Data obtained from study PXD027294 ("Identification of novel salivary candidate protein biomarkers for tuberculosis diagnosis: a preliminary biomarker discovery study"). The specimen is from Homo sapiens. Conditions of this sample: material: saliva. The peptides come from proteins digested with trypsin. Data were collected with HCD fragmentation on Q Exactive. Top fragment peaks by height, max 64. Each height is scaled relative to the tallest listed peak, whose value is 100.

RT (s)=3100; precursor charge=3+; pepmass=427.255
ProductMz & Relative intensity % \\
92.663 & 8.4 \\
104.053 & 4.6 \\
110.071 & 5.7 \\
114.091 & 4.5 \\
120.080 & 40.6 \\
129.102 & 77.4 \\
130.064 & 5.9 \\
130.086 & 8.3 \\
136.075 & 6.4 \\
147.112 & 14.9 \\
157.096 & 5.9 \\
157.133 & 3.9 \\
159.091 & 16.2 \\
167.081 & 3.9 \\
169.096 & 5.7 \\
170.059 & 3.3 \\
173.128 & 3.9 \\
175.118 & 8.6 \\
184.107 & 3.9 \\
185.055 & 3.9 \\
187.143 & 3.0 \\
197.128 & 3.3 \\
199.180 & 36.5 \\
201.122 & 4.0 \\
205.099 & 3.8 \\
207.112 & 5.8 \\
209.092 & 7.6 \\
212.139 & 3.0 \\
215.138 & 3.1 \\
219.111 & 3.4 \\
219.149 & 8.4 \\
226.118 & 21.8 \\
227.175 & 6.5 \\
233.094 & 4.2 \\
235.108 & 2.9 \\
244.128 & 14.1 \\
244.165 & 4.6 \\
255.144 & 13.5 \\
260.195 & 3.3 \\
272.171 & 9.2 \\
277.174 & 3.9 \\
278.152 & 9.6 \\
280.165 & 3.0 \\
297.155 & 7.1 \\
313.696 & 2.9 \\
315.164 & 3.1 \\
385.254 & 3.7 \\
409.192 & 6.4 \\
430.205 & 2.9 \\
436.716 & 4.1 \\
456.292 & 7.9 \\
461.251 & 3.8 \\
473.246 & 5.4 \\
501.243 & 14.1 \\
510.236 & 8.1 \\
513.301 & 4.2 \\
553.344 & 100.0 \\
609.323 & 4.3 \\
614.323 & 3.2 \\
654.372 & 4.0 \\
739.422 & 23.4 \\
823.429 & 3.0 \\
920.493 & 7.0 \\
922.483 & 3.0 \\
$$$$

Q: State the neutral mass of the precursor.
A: 1278.743 Da = 3 × (m/z − 1.00728).

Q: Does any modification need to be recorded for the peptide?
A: No modification to report.

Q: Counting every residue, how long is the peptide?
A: Its length is 11 residues.

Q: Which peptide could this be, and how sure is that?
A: LIADKWPALPR, 0.99

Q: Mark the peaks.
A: 175.118 y1; 272.171 y2; 385.254 y3; 456.292 y4; 553.344 y5; 277.174 y5^2+; 739.422 y6; 227.175 b2; 255.144 y2-NH3; 199.180 a2; 315.164 internal-ADK; 430.205 internal-DKW; 501.243 internal-ADKW; 159.091 W immonium

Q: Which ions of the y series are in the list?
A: y1, y2, y3, y4, y5 and y6.